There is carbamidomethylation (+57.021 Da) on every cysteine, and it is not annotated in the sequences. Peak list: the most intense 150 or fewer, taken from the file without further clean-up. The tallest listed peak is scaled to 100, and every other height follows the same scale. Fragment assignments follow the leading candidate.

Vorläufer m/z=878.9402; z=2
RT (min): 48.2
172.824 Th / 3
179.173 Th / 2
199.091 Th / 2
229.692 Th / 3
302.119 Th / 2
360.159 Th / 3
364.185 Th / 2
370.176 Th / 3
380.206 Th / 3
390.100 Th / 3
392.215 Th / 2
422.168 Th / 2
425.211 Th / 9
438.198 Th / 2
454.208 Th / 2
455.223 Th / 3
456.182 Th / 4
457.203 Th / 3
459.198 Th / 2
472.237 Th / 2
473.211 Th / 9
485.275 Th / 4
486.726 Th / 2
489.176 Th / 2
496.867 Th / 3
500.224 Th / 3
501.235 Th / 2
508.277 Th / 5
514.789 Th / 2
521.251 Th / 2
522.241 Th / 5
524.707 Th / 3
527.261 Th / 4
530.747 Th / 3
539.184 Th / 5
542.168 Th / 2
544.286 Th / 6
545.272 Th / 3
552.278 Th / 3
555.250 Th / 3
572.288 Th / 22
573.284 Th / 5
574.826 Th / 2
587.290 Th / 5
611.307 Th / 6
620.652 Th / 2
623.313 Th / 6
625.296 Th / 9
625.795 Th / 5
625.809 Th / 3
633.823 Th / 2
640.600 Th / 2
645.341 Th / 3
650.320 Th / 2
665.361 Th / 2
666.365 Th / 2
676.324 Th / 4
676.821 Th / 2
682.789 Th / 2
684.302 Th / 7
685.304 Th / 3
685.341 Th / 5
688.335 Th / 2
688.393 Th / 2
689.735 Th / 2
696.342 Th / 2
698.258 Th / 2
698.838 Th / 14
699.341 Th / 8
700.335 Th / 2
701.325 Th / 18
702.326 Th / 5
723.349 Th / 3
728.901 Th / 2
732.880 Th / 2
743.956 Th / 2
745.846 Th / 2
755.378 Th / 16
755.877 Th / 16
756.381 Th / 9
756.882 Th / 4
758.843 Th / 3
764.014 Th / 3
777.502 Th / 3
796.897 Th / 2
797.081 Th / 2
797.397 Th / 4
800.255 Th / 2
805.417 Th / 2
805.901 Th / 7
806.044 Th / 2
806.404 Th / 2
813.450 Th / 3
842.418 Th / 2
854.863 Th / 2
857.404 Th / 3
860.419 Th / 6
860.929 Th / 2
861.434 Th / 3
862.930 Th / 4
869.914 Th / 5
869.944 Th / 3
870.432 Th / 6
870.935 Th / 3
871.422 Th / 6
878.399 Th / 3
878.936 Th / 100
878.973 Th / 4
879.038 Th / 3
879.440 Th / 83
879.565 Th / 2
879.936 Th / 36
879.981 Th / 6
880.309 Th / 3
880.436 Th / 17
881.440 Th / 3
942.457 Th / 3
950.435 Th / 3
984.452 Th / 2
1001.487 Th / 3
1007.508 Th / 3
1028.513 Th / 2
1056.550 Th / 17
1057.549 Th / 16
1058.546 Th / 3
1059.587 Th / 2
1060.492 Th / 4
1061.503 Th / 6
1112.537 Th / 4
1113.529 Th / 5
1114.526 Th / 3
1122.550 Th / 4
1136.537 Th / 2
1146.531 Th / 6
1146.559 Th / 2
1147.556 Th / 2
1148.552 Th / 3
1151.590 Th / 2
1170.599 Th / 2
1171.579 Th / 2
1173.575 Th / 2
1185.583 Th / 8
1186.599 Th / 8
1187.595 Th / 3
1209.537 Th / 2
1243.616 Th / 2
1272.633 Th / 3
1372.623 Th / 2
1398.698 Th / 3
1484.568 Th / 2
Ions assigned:
m/z 508.277: y4
m/z 645.341: y5
m/z 860.419: y7
m/z 1056.550: y9
m/z 1185.583: y10
m/z 1398.698: y12
m/z 805.417: y14++
m/z 473.211: b4
m/z 572.288: b5
m/z 701.325: b6
m/z 1112.537: b10
m/z 625.296: b11++
m/z 698.838: b12++
m/z 755.378: b13++
m/z 805.901: b14++
m/z 842.418: y7-H2O
m/z 942.457: y8-NH3
m/z 633.823: y11-H2O++
m/z 456.182: b4-NH3
m/z 555.250: b5-NH3
m/z 684.302: b6-NH3
m/z 796.897: b14-H2O++
m/z 797.397: b14-NH3++
m/z 544.286: a5
m/z 869.944: prec-H2O++
m/z 870.432: prec-NH3++
m/z 878.936: prec++
m/z 425.211: internal PNNV
m/z 457.203: internal NNVE
m/z 500.224: internal TNHF
m/z 696.342: internal PVTNHF
m/z 625.795: b11++ isotope
m/z 685.304: b6-NH3 isotope
m/z 699.341: b12++ isotope
m/z 702.326: b6 isotope
m/z 755.877: b13++ isotope
m/z 756.381: b13++ 2nd isotope
m/z 756.882: b13++ 3rd isotope
m/z 806.404: b14++ isotope
m/z 870.935: prec-NH3++ isotope
m/z 879.440: prec++ isotope
m/z 879.936: prec++ 2nd isotope
m/z 880.436: prec++ 3rd isotope
m/z 1057.549: y9 isotope
m/z 1058.546: y9 2nd isotope
Candidate: FPNNVEPVTNHFITQ
Confidence: almost certain, 99%
Theoretical neutral mass: 1755.8580 Da
Explained intensity: 62%
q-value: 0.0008
Protein match: Importin-7 (IPO7, O95373)
Protein positions: 806-820
Species: Homo sapiens
Measured neutral mass: 1755.866 Da
Order taken from the database: P2-N3, P7-V8, T9-N10

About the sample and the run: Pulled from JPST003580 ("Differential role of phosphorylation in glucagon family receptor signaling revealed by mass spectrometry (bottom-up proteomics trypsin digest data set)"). The analysed material came from Homo sapiens. Recorded for this sample: strain: FreeStyle 293-F; material: cells; treatment: vehicle (DMSO); time: 10 min. The proteins were cleaved with trypsin.